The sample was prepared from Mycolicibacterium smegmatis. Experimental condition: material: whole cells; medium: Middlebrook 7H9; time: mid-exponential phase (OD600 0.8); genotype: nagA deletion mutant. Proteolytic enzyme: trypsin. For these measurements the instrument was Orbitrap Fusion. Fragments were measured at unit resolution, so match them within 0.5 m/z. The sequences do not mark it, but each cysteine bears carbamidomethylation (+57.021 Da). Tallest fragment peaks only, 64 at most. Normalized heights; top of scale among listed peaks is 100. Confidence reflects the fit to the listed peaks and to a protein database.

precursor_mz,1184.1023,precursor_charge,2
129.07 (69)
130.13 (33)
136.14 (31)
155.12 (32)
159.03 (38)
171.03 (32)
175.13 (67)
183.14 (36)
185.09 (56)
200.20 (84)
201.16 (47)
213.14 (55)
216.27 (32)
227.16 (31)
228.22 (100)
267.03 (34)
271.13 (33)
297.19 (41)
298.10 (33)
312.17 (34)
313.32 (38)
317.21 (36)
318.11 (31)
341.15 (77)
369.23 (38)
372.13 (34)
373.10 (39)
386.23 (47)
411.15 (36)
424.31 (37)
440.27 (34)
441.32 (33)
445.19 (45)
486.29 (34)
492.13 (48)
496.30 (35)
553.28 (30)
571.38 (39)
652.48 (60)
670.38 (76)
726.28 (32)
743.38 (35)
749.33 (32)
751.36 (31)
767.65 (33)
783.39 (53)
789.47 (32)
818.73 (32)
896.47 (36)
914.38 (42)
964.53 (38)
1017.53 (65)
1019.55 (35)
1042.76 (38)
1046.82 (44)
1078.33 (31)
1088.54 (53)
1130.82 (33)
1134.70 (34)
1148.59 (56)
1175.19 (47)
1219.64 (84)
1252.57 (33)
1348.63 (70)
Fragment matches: 175.13 [y1+ +R], 317.21 [y3+ +AA], 1017.53 [y11+], 1088.54 [y12+ +A], 1219.64 [y13+ +M], 1348.63 [y14+ +E], 743.38 [y15++ +H], 964.53 [y19++], 1134.70 [y23++], 213.14 [b2+ +VL], 341.15 [b4+ +AG], 440.27 [b5+ +V], 670.38 [b7+ +TE], 783.39 [b8+ +I], 1019.55 [b10+ +VH], 1148.59 [b11+ +E], 185.09 [a2+], 1175.19 [precursor-H2O++]
Candidates, best first:
1) VLAGVTEIVHEMAGGLTGGEEAAR | confident, 99%
Mods: none
Chemical formula: C100H167N29O35S
Theoretical neutral mass: 2366.1900 Da
Precursor error: +0.0 ppm
Matched intensity: 35%
Backbone bonds with an ion: 13 of 23
Protein's organism: Mycolicibacterium smegmatis
Precursor neutral mass: 2366.190 Da